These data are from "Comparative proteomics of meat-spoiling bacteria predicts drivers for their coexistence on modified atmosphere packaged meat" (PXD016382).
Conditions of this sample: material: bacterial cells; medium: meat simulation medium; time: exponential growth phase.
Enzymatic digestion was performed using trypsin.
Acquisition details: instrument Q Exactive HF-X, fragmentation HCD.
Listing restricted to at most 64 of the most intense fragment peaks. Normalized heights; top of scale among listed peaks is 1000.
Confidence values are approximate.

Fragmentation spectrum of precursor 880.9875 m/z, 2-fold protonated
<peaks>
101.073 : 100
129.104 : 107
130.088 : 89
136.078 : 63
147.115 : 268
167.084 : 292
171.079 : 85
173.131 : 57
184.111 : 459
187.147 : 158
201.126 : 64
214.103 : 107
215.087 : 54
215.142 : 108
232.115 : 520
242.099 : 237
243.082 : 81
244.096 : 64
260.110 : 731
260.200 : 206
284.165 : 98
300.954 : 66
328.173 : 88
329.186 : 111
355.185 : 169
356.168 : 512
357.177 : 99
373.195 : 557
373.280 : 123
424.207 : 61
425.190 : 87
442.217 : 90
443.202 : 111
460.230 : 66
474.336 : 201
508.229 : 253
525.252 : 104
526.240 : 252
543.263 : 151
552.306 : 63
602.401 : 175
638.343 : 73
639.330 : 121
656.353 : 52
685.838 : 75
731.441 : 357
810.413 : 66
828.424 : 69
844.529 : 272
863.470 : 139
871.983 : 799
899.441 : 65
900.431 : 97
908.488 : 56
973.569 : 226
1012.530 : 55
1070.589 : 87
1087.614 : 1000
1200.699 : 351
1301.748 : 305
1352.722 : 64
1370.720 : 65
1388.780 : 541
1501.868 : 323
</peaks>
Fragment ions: 147.115 = y1, 260.200 = y2, 474.336 = y4, 602.401 = y5, 731.441 = y6, 844.529 = y7, 973.569 = y8, 1087.614 = y9, 1200.699 = y10, 1301.748 = y11, 1388.780 = y12, 1501.868 = y13, 260.110 = b2, 373.195 = b3, 460.230 = b4, 129.104 = y1-18, 130.088 = y1-17, 1070.589 = y9-17, 242.099 = b2-18, 243.082 = b2-17, 355.185 = b3-18, 356.168 = b3-17, 442.217 = b4-18, 443.202 = b4-17, 543.263 = b5-18, 656.353 = b6-18, 899.441 = b8-18, 900.431 = b8-17, 1012.530 = b9-18, 101.073 = a1, 232.115 = a2, 871.983 = prec-18^2, 173.131 = internal LS-28, 187.147 = internal TI-28, 201.126 = internal LS, 215.142 = internal TI, 244.096 = internal NE, 329.186 = internal TIN
Plausible peptides: {"QMLSTINEIEQTLIK": "99%"}
Mods: none
Chemical formula: C76H133N19O26S
Mass error: +12.2 ppm
Cleavages seen: 12 of 14
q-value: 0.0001
Precursor neutral mass: 1759.960 Da